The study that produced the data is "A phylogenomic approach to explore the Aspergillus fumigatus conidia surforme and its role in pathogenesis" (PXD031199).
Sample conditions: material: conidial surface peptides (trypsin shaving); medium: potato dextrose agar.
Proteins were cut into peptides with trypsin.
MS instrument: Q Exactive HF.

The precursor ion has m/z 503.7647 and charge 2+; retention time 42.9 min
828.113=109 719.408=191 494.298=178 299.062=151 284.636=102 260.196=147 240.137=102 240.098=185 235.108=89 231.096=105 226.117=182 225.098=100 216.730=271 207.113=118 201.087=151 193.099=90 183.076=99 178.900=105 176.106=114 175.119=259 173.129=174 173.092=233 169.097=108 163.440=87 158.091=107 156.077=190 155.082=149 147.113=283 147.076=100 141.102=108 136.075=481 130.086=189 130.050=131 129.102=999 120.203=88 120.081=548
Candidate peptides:
1. EASPQSFLK | 99%
Mods: none
Formula: C45H71N11O15
Mass error: +1.7 ppm
Explained intensity: 44%
Fragment matches: 147.113 -> y1 +K | 260.196 -> y2 +L | 494.298 -> y4 +SF | 719.408 -> y6 +PQ | 201.087 -> b2 +EA | 129.102 -> y1-H2O | 130.086 -> y1-NH3 | 183.076 -> b2-H2O | 173.092 -> a2 | 120.081 -> Imm-F